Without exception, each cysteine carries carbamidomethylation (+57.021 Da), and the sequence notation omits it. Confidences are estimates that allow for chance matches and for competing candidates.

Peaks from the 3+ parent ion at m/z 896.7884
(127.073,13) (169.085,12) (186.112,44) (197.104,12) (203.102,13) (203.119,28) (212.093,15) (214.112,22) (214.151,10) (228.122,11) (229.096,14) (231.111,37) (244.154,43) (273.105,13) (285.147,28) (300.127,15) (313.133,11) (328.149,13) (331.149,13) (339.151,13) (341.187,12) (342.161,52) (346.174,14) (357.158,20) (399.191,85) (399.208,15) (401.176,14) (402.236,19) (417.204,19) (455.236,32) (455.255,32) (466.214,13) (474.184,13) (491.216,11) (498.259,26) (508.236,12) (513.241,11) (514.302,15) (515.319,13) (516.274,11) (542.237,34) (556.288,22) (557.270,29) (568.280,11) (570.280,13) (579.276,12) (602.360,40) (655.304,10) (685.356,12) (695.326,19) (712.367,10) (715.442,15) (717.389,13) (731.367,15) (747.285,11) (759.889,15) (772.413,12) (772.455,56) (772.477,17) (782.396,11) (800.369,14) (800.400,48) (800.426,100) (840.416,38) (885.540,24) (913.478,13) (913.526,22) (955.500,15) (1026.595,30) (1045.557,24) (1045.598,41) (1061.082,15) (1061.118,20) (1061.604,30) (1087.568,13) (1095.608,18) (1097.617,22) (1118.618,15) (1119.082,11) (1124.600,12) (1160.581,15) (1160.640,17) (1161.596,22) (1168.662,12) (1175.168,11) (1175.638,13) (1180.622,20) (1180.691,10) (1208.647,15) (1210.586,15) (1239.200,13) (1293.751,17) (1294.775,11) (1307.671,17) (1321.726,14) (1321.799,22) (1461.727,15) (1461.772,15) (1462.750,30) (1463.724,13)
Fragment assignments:
| m/z | ion |
|---|---|
| 1045.60 | y9 |
| 602.36 | y5 |
| 203.12 | a2 |
| 885.54 | y8 |
| 772.48 | y7 |
| 1307.67 | y11 |
| 715.44 | y6 |
| 399.21 | b4-H2O |
| 731.37 | y13(2+) |
| 759.89 | y14(2+) |
| 1461.77 | y13 |
ID: MVVSVPATSANLGPGFDCLGLSLNLR
Certainty: probable, 90%
Modified residues: only the fixed ones; Share of listed intensity explained: 12%; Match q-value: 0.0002; Observed mass: 2687.343 Da; Order taken from the database: M1-L12, P14-G15, F16-D17, S22-R26

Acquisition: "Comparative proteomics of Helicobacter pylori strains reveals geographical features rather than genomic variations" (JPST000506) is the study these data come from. Sample details: organism: Helicobacter pylori. Protease used: trypsin.